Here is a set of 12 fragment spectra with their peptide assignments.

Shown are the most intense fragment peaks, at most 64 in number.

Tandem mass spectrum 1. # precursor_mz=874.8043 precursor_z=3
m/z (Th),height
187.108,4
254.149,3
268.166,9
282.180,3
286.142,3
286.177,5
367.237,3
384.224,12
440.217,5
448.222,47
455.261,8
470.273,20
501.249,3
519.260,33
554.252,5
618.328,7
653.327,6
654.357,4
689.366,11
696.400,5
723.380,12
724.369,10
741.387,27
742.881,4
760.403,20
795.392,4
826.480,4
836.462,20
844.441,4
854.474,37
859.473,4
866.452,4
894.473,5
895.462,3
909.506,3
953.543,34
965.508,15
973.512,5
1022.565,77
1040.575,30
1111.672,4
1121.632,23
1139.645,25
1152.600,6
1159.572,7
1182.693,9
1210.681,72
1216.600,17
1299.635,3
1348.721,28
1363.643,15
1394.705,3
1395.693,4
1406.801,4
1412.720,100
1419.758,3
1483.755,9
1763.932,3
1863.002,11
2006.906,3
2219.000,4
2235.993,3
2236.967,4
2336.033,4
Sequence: RVVDPSSIVSVAPVGGENVAAVAPGM(+15.99)K
Assignment confidence: near certain, 99%
Matched intensity: 89%
Precursor neutral mass: 2621.391 Da
Peak identities:
  448.222 y4
  519.260 y5
  618.328 y6
  689.366 y7
  760.403 y8
  859.473 y9
  973.512 y10
  1159.572 y12
  1216.600 y13
  1412.720 y15
  1483.755 y16
  470.273 b4
  654.357 b6
  741.387 b7
  854.474 b8
  953.543 b9
  1040.575 b10
  1139.645 b11
  1210.681 b12
  1406.801 b14
  1763.932 b18
  1863.002 b19
  384.224 y4-CH4SO
  455.261 y5-CH4SO
  696.400 y8-CH4SO
  1152.600 y13-CH4SO
  1348.721 y15-CH4SO
  1394.705 y15-H2O
  1395.693 y15-NH3
  1419.758 y16-CH4SO
  723.380 b7-H2O
  724.369 b7-NH3
  836.462 b8-H2O
  1022.565 b10-H2O
  1121.632 b11-H2O
  826.480 a8
  1182.693 a12
  187.108 internal-VS
  254.149 internal-PVG
  268.166 internal-VAP
  286.177 internal-VSV
  367.237 internal-VAPV
  440.217 internal-PVGGE

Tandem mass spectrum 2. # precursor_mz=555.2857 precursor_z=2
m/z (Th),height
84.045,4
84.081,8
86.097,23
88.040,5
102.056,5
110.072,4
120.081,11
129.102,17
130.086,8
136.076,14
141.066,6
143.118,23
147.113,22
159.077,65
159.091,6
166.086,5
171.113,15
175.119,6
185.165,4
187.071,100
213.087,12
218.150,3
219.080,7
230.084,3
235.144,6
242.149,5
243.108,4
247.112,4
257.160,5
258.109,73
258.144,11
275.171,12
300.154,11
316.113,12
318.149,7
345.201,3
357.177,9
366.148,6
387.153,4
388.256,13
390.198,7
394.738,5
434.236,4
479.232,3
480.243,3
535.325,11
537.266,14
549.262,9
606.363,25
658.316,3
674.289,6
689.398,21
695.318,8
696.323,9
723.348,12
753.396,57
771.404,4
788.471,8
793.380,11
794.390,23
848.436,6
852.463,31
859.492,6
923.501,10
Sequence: DAAVM(+15.99)AFLQK
Assignment confidence: near certain, 99%
Matched intensity: 73%
Precursor neutral mass: 1108.557 Da
Peak identities:
  147.113 y1
  275.171 y2
  388.256 y3
  535.325 y4
  606.363 y5
  753.396 y6
  852.463 y7
  923.501 y8
  187.071 b2
  258.109 b3
  357.177 b4
  129.102 y1-H2O
  130.086 y1-NH3
  257.160 y2-H2O
  258.144 y2-NH3
  689.398 y6-CH4SO
  788.471 y7-CH4SO
  658.316 b7-CH4SO
  771.404 b8-CH4SO
  88.040 a1
  159.077 a2
  143.118 internal-AV-CO
  171.113 internal-AV
  219.080 internal-M(+15.99)A
  242.149 internal-LQ
  247.112 internal-VM(+15.99)
  318.149 internal-AVM(+15.99)
  366.148 internal-M(+15.99)AF
  479.232 internal-M(+15.99)AFL
  84.045 imm Q-NH3
  84.081 imm K-NH3
  86.097 imm L/I
  120.081 imm F

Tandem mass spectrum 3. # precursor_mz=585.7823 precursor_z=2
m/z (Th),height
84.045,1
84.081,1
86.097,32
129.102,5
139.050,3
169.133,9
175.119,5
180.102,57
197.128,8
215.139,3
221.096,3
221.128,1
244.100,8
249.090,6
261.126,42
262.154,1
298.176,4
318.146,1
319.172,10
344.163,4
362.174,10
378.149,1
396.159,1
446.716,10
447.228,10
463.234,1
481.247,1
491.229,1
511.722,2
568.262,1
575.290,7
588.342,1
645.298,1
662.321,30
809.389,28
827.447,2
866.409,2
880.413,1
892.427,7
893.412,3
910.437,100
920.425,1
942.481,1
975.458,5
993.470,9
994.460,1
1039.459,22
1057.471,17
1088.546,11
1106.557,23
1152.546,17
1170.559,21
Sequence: IM(+15.99)TFSQQGSR
Assignment confidence: near certain, 99%
Matched intensity: 71%
Precursor neutral mass: 1169.550 Da
Peak identities:
  175.119 y1
  262.154 y2
  319.172 y3
  447.228 y4
  575.290 y5
  662.321 y6
  809.389 y7
  910.437 y8
  1057.471 y9
  261.126 b2
  362.174 b3
  645.298 y6-NH3
  892.427 y8-H2O
  893.412 y8-NH3
  446.716 y8-H2O^2+
  993.470 y9-CH4SO
  1039.459 y9-H2O
  197.128 b2-CH4SO
  298.176 b3-CH4SO
  344.163 b3-H2O
  491.229 b4-H2O
  1170.559 prec
  221.096 internal-M(+15.99)T-CO
  249.090 internal-M(+15.99)T
  378.149 internal-M(+15.99)TF-H2O
  396.159 internal-M(+15.99)TF
  84.045 imm Q-NH3
  86.097 imm L/I

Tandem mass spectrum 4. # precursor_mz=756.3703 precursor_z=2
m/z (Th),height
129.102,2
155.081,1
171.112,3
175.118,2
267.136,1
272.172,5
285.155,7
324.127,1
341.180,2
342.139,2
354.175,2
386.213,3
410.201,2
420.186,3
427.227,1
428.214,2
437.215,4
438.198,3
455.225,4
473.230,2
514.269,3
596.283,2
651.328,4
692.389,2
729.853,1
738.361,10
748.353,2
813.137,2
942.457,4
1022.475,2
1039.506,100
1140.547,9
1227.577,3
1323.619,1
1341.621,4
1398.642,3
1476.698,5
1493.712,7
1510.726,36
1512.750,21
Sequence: LGNSTPGFSHQNPR
Assignment confidence: near certain, 99%
Matched intensity: 63%
Precursor neutral mass: 1510.726 Da
Peak identities:
  175.118 y1
  272.172 y2
  386.213 y3
  514.269 y4
  651.328 y5
  738.361 y6
  942.457 y8
  1039.506 y9
  1140.547 y10
  1227.577 y11
  1341.621 y12
  1398.642 y13
  171.112 b2
  285.155 b3
  473.230 b5
  1022.475 y9-NH3
  1323.619 y12-H2O
  354.175 b4-H2O
  455.225 b5-H2O
  155.081 internal-PG

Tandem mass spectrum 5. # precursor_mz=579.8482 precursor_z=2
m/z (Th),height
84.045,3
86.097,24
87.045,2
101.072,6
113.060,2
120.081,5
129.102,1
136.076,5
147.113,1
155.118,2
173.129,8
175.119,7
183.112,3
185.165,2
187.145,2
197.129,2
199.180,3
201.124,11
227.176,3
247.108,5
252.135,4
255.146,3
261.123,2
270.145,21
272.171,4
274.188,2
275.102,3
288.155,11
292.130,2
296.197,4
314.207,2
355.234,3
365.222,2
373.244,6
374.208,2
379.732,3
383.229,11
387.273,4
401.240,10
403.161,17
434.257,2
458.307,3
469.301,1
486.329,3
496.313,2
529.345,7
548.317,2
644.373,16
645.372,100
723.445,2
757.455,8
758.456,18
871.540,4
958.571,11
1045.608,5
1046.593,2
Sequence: LSSLLPYLPR
Assignment confidence: near certain, 99%
Matched intensity: 71%
Precursor neutral mass: 1157.682 Da
Peak identities:
  175.119 y1
  272.171 y2
  548.317 y4
  645.372 y5
  758.456 y6
  379.732 y6^2+
  871.540 y7
  958.571 y8
  1045.608 y9
  201.124 b2
  288.155 b3
  401.240 b4
  255.146 y2-NH3
  183.112 b2-H2O
  270.145 b3-H2O
  383.229 b4-H2O
  496.313 b5-H2O
  173.129 a2
  373.244 a4
  199.180 internal-LL-CO
  227.176 internal-LL
  261.123 internal-PY
  296.197 internal-SLL-H2O
  314.207 internal-SLL
  374.208 internal-LPY
  86.097 imm L/I
  136.076 imm Y

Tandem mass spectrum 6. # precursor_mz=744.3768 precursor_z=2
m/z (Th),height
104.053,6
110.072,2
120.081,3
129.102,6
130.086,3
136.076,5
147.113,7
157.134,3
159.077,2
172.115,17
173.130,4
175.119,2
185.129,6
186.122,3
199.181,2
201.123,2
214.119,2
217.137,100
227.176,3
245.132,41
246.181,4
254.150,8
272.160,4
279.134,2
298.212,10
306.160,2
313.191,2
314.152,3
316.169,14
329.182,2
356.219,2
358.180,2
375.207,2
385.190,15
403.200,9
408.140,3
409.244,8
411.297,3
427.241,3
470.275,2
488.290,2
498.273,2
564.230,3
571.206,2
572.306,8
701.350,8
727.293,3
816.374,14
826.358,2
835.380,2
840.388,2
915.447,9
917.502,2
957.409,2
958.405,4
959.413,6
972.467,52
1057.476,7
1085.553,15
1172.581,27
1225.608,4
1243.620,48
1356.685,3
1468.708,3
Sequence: MIASLGVDEYYVK
Assignment confidence: near certain, 99%
Matched intensity: 81%
Precursor neutral mass: 1486.739 Da
Peak identities:
  147.113 y1
  246.181 y2
  409.244 y3
  572.306 y4
  701.350 y5
  816.374 y6
  915.447 y7
  972.467 y8
  1085.553 y9
  1172.581 y10
  1243.620 y11
  245.132 b2
  316.169 b3
  403.200 b4
  129.102 y1-H2O
  130.086 y1-NH3
  1225.608 y11-H2O
  385.190 b4-H2O
  498.273 b5-H2O
  217.137 a2
  375.207 a4
  157.134 internal-IA-CO
  159.077 internal-AS
  173.130 internal-SL-CO
  185.129 internal-IA
  201.123 internal-SL
  254.150 internal-IAS-H2O
  272.160 internal-IAS
  329.182 internal-ASLG
  408.140 internal-DEY
  571.206 internal-DEYY
  104.053 imm M
  136.076 imm Y

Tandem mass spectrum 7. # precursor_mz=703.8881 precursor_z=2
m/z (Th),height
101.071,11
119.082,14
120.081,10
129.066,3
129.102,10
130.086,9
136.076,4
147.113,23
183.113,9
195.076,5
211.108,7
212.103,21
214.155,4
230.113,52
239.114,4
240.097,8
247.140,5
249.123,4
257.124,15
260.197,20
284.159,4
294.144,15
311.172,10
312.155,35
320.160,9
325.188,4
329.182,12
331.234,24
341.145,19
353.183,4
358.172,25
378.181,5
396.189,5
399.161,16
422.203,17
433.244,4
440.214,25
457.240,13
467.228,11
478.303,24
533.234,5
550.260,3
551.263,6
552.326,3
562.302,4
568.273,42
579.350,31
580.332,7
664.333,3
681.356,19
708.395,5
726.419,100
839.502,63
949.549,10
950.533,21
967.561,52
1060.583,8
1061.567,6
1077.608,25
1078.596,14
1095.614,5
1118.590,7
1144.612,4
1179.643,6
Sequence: (-17.03)-QVTQQIFTFALK
Assignment confidence: near certain, 99%
Matched intensity: 85%
Precursor neutral mass: 1405.762 Da
Peak identities:
  147.113 y1
  260.197 y2
  331.234 y3
  478.303 y4
  579.350 y5
  726.419 y6
  839.502 y7
  967.561 y8
  1095.614 y9
  211.108 b2
  312.155 b3
  440.214 b4
  568.273 b5
  681.356 b6
  129.102 y1-H2O
  130.086 y1-NH3
  949.549 y8-H2O
  950.533 y8-NH3
  1077.608 y9-H2O
  1078.596 y9-NH3
  1179.643 y10-NH3
  294.144 b3-H2O
  422.203 b4-H2O
  550.260 b5-H2O
  664.333 b6-NH3
  183.113 a2
  284.159 a3
  212.103 internal-TQ-H2O
  230.113 internal-TQ
  249.123 internal-FT
  257.124 internal-QQ
  311.172 internal-VTQ-H2O
  320.160 internal-TFA
  329.182 internal-VTQ
  358.172 internal-TQQ
  378.181 internal-FTF-H2O
  396.189 internal-FTF
  433.244 internal-TFAL
  457.240 internal-VTQQ
  467.228 internal-FTFA
  101.071 imm Q
  120.081 imm F

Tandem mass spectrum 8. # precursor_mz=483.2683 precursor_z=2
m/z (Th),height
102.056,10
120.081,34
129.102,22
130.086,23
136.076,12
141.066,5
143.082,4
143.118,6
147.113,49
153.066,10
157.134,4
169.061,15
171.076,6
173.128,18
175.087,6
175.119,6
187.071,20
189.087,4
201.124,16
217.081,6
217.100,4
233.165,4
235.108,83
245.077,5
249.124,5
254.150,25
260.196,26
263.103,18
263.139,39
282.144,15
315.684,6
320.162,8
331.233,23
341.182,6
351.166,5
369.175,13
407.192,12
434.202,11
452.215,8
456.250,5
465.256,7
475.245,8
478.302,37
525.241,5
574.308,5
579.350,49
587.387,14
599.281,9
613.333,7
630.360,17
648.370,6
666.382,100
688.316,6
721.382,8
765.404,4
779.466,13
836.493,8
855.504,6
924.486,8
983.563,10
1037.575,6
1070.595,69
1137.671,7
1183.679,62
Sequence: EGLSTFALK
Assignment confidence: near certain, 99%
Matched intensity: 50%
Precursor neutral mass: 964.522 Da
Peak identities:
  147.113 y1
  260.196 y2
  331.233 y3
  478.302 y4
  579.350 y5
  666.382 y6
  779.466 y7
  836.493 y8
  187.071 b2
  129.102 y1-H2O
  130.086 y1-NH3
  648.370 y6-H2O
  169.061 b2-H2O
  282.144 b3-H2O
  369.175 b4-H2O
  102.056 a1
  171.076 internal-ST-H2O
  173.128 internal-LS-CO
  189.087 internal-ST
  201.124 internal-LS
  249.124 internal-TF
  320.162 internal-TFA
  407.192 internal-STFA
  120.081 imm F

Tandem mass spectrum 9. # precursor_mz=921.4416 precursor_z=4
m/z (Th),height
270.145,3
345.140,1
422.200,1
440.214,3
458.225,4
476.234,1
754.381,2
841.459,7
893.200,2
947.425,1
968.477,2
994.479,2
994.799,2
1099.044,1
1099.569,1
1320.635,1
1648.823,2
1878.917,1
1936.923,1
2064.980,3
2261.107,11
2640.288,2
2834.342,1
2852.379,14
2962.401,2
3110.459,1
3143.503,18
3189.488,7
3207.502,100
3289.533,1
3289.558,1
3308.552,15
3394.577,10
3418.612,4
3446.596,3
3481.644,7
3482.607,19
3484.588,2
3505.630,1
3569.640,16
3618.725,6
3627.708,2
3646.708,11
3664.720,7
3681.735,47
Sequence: LSSSTPEEPDHNKPVEGTETATRPATNAELM(+15.99)ASAK
Assignment confidence: very likely, 90%
Matched intensity: 66%
Precursor neutral mass: 3681.737 Da
Peak identities:
  1648.823 y16
  1878.917 y18
  968.477 y19^2+
  2064.980 y20
  2261.107 y22
  754.381 y22^3+
  2640.288 y25
  1320.635 y25^2+
  2852.379 y27
  994.479 y28^3+
  3110.459 y29
  3207.502 y30
  3308.552 y31
  3482.607 y33
  3569.640 y34
  476.234 b5
  2834.342 y27-H2O
  3189.488 y30-H2O
  3418.612 y33-CH4SO
  270.145 b3-H2O
  458.225 b5-H2O
  3143.503 b30-NH3
  3289.533 b31-H2O

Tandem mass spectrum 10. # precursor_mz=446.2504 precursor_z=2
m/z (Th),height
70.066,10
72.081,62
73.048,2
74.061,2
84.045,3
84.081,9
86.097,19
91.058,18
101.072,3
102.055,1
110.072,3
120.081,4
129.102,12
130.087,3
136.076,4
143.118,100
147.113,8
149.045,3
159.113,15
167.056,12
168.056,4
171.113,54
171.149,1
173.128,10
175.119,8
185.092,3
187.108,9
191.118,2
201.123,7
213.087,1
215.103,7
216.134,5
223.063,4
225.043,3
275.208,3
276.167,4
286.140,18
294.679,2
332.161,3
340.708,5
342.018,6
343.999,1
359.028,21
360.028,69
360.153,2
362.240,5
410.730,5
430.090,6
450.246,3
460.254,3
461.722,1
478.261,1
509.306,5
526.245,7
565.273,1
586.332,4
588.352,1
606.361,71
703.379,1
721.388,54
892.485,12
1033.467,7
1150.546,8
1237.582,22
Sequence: AVDPFSKK
Assignment confidence: near certain, 99%
Matched intensity: 60%
Precursor neutral mass: 890.486 Da
Peak identities:
  147.113 y1
  275.208 y2
  362.240 y3
  509.306 y4
  606.361 y5
  721.388 y6
  410.730 y7^2+
  171.113 b2
  286.140 b3
  129.102 y1-H2O
  130.087 y1-NH3
  588.352 y5-H2O
  294.679 y5-H2O^2+
  703.379 y6-H2O
  143.118 a2
  185.092 internal-DP-CO
  187.108 internal-VD-CO
  213.087 internal-DP
  215.103 internal-VD
  216.134 internal-SK
  332.161 internal-PFS
  360.153 internal-DPF
  460.254 internal-PFSK
  70.066 imm P
  72.081 imm V
  84.081 imm K-NH3
  120.081 imm F

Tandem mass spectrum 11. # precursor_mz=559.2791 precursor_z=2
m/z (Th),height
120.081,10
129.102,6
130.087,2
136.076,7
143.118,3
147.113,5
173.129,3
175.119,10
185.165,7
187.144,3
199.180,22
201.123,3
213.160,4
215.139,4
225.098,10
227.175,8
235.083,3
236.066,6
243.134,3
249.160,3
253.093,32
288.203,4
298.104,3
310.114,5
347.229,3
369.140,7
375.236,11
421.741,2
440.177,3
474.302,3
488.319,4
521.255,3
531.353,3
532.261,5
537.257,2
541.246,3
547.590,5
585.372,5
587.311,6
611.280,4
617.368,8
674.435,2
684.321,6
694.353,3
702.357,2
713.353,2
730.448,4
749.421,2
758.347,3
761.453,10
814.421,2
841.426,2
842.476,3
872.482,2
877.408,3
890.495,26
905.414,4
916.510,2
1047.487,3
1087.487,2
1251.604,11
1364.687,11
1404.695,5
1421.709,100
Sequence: (-17.03)-QAADAM(+15.99)LASLK
Assignment confidence: very likely, 90%
Matched intensity: 7%
Precursor neutral mass: 1116.544 Da
Peak identities:
  147.113 y1
  347.229 y3
  531.353 y5
  749.421 y7
  369.140 b4
  440.177 b5
  129.102 y1-H2O
  130.087 y1-NH3

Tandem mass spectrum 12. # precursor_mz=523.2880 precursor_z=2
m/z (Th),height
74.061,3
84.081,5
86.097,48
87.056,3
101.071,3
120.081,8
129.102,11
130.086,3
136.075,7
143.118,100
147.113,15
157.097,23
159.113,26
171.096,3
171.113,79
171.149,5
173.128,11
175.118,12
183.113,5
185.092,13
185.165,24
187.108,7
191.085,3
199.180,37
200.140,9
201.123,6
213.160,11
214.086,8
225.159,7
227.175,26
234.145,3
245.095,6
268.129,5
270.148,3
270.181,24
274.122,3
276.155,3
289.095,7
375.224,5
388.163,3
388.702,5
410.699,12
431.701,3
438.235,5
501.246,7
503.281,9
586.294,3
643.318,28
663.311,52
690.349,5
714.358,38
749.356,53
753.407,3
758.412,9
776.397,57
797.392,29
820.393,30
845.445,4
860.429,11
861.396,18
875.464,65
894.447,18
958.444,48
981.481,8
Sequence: AVVLC(+57.02)QVEK
Assignment confidence: near certain, 99%
Matched intensity: 49%
Precursor neutral mass: 1044.561 Da
Peak identities:
  147.113 y1
  276.155 y2
  375.224 y3
  503.281 y4
  663.311 y5
  776.397 y6
  388.702 y6^2+
  875.464 y7
  438.235 y7^2+
  171.113 b2
  270.181 b3
  129.102 y1-H2O
  130.086 y1-NH3
  143.118 a2
  185.165 internal-VL-CO
  213.160 internal-VL
  274.122 internal-LC(+57.02)
  289.095 internal-C(+57.02)Q
  388.163 internal-C(+57.02)QV
  501.246 internal-VLC(+57.02)Q
  84.081 imm K-NH3
  86.097 imm L/I
  101.071 imm Q

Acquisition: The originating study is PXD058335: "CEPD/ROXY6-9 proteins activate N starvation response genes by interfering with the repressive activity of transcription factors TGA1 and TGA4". Taxon: Arabidopsis thaliana. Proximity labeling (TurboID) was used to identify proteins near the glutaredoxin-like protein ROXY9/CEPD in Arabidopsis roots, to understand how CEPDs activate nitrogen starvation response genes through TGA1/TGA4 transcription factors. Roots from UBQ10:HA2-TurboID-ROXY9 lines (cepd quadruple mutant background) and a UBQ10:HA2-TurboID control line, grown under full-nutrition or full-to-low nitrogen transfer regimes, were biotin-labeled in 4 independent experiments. Protease: trypsin. These spectra were measured on Q Exactive HF. Multiply charged fragments may be listed at their singly charged m/z, since the data were charge-deconvoluted.